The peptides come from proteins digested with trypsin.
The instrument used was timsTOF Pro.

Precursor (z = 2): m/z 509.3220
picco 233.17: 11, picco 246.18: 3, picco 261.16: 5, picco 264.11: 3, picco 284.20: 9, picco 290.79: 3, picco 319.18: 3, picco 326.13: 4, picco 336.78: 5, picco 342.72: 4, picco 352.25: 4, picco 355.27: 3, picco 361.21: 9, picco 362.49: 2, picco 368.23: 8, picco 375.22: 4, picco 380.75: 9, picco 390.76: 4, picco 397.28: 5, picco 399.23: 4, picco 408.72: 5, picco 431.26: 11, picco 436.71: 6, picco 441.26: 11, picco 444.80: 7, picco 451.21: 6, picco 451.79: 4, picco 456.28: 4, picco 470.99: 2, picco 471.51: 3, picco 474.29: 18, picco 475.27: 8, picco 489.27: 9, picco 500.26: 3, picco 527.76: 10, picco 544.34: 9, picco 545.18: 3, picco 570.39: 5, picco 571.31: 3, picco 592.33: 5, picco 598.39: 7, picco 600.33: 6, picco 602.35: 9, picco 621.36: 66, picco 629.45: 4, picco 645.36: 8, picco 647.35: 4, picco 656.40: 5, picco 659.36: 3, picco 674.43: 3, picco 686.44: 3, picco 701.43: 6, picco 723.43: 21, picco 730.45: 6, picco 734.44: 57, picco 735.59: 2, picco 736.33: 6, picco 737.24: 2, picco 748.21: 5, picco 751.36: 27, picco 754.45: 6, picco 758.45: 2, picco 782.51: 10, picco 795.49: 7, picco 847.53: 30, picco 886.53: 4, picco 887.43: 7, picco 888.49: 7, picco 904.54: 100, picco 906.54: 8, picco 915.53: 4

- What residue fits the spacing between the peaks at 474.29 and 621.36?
  The step is 147.07; phenylalanine (F) has residue mass 147.07 and matches it.

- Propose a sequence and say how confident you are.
  LGLIFLDVK (confidence 0.99)

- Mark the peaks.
  246.18  y2 +VK
361.21  y3 +D
474.29  y4 +L
621.36  y5 +F
734.44  y6 +I
847.53  y7 +L
904.54  y8 +G
284.20  b3 +LGL
397.28  b4 +I
544.34  b5 +F
456.28  y4-H2O
886.53  y8-H2O
754.45  b7-H2O
233.17  int(IF-CO)
261.16  int(IF)
431.26  int(GLIF)
489.27  int(IFLD)

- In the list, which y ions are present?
  y2, y3, y4, y5, y6, y7 and y8.